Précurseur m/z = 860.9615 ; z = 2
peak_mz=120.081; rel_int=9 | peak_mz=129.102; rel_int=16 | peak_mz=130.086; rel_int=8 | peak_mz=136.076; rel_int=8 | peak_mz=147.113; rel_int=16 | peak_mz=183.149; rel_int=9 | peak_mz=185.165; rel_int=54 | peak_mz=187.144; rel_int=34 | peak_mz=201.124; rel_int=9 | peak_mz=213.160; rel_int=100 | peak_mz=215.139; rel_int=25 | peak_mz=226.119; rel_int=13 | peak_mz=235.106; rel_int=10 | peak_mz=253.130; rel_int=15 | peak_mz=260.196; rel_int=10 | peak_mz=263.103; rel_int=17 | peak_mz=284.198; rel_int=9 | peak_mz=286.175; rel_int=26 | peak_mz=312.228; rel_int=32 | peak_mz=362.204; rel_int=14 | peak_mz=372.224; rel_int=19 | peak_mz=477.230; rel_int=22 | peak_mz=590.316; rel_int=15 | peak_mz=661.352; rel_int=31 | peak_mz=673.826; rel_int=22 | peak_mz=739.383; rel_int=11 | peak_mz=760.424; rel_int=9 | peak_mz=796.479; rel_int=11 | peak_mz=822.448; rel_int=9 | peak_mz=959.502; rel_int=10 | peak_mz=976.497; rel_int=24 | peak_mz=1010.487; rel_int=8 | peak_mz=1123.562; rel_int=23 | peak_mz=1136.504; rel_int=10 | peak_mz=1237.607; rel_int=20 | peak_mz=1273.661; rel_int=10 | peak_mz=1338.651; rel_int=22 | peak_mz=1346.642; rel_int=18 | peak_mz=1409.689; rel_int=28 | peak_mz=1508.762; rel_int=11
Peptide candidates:
1. VLVATNFDTVALDTNK - firm, 99%
Formula: C76H125N19O26; Theoretical neutral mass: 1719.9043 Da; Share of listed intensity explained: 65%; Bonds covered: 12 of 15; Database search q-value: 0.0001; Protein: Protein disulfide-isomerase (PSYICH_LOCUS9341, A0A9P0GF67); Residues: 372-387; Observed mass: 1719.908 Da
Fragment assignments: 213.160: b2; 185.165: a2; 312.228: b3; 661.352: y6; 1409.689: y13; 976.497: y9; 1123.562: y10; 477.230: y4; 1338.651: y12; 1237.607: y11; 263.103: int. FD; 129.102: y1-H2O; 147.113: y1; 590.316: y5; 362.204: y3; 1508.762: y14; 235.106: int. FD-CO; 120.081: imm(F); 201.124: int. TV; 284.198: int. LVA; 760.424: y7; 130.086: y1-NH3

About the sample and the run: The sample was obtained from Psylliodes chrysocephalus. Recorded for this sample: material: whole body, adult females (pool of 4). Proteins were digested with trypsin. MS2 spectra: HCD, acquired on Q Exactive.